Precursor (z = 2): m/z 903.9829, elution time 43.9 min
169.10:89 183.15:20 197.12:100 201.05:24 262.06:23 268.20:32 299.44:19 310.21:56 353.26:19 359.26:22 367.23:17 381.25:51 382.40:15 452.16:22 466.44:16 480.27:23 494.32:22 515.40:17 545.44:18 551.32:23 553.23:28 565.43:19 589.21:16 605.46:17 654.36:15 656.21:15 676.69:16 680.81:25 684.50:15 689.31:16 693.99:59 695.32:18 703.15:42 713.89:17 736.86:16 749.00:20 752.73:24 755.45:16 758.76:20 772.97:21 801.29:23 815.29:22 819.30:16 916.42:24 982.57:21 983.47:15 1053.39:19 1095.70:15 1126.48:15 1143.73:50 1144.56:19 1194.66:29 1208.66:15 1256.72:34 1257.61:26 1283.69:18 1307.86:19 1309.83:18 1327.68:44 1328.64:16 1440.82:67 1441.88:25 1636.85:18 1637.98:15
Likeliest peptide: AVPVIAINLTHGTGTEVD
Chance of being right: 99%
Also possible: none found
Modified residues: none; Molecular formula: C79H131N21O27; Theoretical neutral mass: 1805.9523 Da; Error: -0.6 ppm; Bond coverage: 10 of 17; Protein: Iron-containing alcohol dehydrogenase (Ccel_0894, B8I8N3); Location: 143-160; Protein's organism: Ruminiclostridium cellulolyticum; Peptide ends: one end was not made by the enzyme
Peak assignments: 268.20 -> b3, 367.23 -> b4, 480.27 -> b5, 515.40 -> y10^2, 551.32 -> b6, 565.43 -> b11^2, 815.29 -> y8, 819.30 -> y16^2, 916.42 -> y9, 1126.48 -> y11-17, 1143.73 -> y11, 1144.56 -> y11 13C, 1256.72 -> y12, 1257.61 -> y12 13C, 1327.68 -> y13, 1328.64 -> y13 13C, 1440.82 -> y14, 1441.88 -> y14 13C, 1636.85 -> y16, 1637.98 -> y16 13C

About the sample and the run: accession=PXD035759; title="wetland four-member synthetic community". Conditions of this sample: organism: Ruminiclostridium cellulolyticum + Desulfovibrio vulgaris + Methanospirillum hungatei + Methanosaeta concilii; strain: H10 + Hildenborough + JF-1 + GP6; material: cells (quad-culture cell pellet); medium: modified VM medium with 10 g/L cellulose. Digested with trypsin. MS/MS on LTQ Orbitrap Elite, fragmentation by HCD. The fragment scans are low resolution (about ±0.5 m/z).